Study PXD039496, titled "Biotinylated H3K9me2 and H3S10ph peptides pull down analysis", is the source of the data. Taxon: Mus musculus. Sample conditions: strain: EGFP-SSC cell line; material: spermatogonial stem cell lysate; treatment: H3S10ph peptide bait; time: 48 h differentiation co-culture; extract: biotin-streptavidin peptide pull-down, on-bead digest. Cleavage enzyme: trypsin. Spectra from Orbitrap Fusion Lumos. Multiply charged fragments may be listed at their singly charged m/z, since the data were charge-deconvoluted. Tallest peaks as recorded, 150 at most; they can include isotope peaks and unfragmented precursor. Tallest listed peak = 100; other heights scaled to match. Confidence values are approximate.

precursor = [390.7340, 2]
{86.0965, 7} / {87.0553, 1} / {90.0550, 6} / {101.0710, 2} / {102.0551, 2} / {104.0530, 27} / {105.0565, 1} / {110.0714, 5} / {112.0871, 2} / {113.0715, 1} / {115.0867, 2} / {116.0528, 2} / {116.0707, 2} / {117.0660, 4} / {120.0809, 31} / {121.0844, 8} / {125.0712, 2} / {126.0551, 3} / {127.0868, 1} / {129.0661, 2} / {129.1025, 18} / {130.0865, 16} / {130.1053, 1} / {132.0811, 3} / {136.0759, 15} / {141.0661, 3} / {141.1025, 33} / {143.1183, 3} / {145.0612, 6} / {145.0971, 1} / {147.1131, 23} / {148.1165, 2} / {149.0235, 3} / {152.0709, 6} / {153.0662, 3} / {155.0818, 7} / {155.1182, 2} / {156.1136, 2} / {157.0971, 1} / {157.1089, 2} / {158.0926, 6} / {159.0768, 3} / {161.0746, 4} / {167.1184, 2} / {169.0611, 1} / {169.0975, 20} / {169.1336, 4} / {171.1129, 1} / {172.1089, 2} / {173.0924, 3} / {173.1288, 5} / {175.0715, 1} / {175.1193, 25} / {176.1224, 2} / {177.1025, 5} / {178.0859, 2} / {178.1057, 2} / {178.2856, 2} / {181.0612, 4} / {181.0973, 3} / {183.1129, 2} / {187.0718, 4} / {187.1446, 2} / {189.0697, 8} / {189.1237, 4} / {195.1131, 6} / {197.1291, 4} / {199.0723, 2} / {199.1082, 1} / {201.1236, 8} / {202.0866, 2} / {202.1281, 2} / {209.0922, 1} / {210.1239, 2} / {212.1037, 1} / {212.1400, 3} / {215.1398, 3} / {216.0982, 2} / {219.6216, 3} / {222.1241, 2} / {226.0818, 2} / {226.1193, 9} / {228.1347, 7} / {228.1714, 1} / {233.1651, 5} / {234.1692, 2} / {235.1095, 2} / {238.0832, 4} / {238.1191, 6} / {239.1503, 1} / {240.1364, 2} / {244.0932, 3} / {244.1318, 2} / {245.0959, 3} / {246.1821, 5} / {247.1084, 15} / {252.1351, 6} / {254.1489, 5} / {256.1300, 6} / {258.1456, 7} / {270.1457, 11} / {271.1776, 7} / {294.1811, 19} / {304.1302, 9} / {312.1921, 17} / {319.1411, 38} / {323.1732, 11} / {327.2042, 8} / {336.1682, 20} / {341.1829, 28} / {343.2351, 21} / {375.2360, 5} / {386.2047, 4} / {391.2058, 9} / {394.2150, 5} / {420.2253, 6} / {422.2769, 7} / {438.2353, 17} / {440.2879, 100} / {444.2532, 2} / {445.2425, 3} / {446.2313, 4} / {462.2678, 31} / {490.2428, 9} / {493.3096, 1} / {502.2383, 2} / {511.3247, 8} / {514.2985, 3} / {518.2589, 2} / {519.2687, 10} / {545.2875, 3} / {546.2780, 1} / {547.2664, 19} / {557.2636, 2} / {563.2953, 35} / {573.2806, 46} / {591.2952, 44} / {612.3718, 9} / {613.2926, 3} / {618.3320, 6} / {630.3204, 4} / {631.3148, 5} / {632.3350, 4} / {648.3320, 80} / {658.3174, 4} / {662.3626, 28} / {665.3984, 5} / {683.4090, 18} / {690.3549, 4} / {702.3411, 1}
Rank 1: PATAPPVK
Chance of being right: 99%
Other contenders: none
PTMs: none | Elemental formula: C36H61N9O10 | Precursor mass error: -0.9 ppm | Intensity explained: 31% | Cleavages seen: 7 of 7 | Taxon: Mus musculus | Order not shown by the fragments: none
Fragment assignments: y4 440.2879; a2 141.1025; b4 341.1829; y1 147.1131; y3 343.2351; b2 169.0975; int. PPV 294.1811; y7 683.4090; y1-H2O 129.1025; b5 438.2353; y1-NH3 130.0865; b3 270.1457; b4-H2O 323.1732; y6 612.3718; int. ATA-H2O 226.1193; y5 511.3247; y4-H2O 422.2769; b5-H2O 420.2253; b3-H2O 252.1351; y7-H2O 665.3984; y2 246.1821; int. ATA 244.1318; y1 13C 148.1165; y2-H2O 228.1714; y1-H2O 13C 130.1053